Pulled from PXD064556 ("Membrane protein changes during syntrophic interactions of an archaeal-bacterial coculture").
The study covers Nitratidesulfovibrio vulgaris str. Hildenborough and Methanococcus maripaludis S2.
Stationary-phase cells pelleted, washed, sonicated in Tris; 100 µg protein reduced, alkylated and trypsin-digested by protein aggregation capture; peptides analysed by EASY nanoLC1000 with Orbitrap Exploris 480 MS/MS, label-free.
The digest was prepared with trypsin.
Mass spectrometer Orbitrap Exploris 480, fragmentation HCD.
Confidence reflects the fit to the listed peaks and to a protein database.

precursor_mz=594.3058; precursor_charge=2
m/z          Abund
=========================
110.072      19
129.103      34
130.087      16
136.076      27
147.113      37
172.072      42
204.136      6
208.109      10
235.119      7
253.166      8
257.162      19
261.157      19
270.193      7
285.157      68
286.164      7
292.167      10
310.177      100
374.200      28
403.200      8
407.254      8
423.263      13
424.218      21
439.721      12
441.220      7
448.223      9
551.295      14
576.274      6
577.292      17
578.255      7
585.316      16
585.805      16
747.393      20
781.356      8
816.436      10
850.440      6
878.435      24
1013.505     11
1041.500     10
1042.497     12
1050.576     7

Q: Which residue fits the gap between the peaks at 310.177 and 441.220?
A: The two peaks differ by 131.043; this matches methionine (M), residue mass 131.040.

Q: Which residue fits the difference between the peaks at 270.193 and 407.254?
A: Gap of 137.061 observed, consistent with residue mass 137.059 for histidine (H).

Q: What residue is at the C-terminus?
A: Lysine, written K.

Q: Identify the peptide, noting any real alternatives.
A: IRHPNEMYK (high)

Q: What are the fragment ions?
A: 147.113 -> y1, 310.177 -> y2, 441.220 -> y3, 781.356 -> y6, 270.193 -> b2, 407.254 -> b3, 747.393 -> b6, 374.200 -> b6 2+, 878.435 -> b7, 439.721 -> b7 2+, 1041.500 -> b8, 129.103 -> y1-H2O, 130.087 -> y1-NH3, 292.167 -> y2-H2O, 253.166 -> b2-NH3, 850.440 -> a7, 1013.505 -> a8, 235.119 -> int. HP, 110.072 -> imm(H), 136.076 -> imm(Y), 1042.497 -> b8 13C